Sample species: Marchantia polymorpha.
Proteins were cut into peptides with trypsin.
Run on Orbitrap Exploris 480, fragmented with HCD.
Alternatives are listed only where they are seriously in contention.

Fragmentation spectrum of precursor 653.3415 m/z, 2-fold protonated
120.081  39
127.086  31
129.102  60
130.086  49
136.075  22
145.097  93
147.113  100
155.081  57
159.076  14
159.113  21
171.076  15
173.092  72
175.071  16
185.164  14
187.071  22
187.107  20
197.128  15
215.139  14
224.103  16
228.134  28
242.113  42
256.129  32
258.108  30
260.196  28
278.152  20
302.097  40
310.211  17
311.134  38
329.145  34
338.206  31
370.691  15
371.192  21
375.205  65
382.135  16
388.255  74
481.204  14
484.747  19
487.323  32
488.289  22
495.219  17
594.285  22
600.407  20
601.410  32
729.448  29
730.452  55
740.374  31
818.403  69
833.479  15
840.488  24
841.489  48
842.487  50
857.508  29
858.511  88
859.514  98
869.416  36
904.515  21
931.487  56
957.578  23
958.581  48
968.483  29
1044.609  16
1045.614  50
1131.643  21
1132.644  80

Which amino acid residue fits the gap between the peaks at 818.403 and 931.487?
The gap equals 113.084 and corresponds to leucine or isoleucine (L/I), which has a residue mass of 113.084.

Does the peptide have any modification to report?
Yes, it bears cyclisation to pyroglutamate on the N-terminus.

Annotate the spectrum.
  129.10 y1-18
  130.09 y1-17
  147.11 y1
  197.13 a2
  278.15 y2
  310.21 a3
  338.21 b3
  370.69 y6(2+)
  375.21 y3
  382.14 internal-EHD
  481.20 internal-VEHD
  484.75 y8(2+)
  488.29 y4
  495.22 internal-EHDL
  740.37 y6
  818.40 b7
  869.42 y7
  931.49 b8
  968.48 y8

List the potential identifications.
[-17.0265]-QLIVEHDLPMK 90%
Probable second peptide in the scan: ATSSVQELVGALK/2 at m/z 651.87, with b2 173.09, y2 260.20, y4 388.26, y5 487.32, y6 600.41, y7 729.45, y8 857.51